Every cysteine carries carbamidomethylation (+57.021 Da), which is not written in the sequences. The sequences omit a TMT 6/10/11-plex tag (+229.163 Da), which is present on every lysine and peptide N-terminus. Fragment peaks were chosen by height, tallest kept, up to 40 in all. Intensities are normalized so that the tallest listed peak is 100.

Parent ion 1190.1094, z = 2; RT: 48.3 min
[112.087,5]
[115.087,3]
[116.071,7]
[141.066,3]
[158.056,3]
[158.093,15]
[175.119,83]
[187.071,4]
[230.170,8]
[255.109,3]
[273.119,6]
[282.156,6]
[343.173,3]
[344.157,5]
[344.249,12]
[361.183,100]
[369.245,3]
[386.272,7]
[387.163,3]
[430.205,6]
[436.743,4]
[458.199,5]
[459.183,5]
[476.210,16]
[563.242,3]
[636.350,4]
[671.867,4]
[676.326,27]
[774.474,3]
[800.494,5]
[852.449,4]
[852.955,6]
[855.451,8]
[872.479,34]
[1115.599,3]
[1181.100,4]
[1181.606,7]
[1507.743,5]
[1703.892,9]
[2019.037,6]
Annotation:
112.09	imm(R-NH3)
158.09	y1-NH3
175.12	y1
187.07	int N[Deamidated]A
230.17	whole tag
273.12	y2-NH3
343.17	y3-H2O
344.16	y3-NH3
361.18	y3
386.27	b1
458.20	y4-H2O
459.18	y4-NH3
476.21	y4
563.24	y5
636.35	b12++
671.87	b13++
676.33	y6
852.45	b16++
852.96	b16++ iso1
855.45	b7-NH3
872.48	b7
1115.60	b10
1181.10	prec-H2O++
1181.61	prec-NH3++
1507.74	y15
1703.89	b16
2019.04	b19
Peptide call: RGTGGVDTAAVGAVFDISN[Deamidated]ADR (strong, 90%)
PTMs: deamidation on N19 | Formula: C97[13C]4H164N29[15N]O36 | Precursor error: +0.6 ppm | Share of listed intensity explained: 86% | Cleavages seen: 10 of 21

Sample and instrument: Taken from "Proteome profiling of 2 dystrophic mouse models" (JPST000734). This sample is of Mus musculus origin. Sample details: strain: C57BL/6 background; material: tibialis anterior muscle; health: mixed: healthy and Duchenne muscular dystrophy models; time: 80 weeks of age; multiplexed genotypes: wild type, mdx, mdx52 (3 mice each); fraction: IEF fraction 18. Protease for the digest: trypsin. Instrument: Q Exactive, HCD.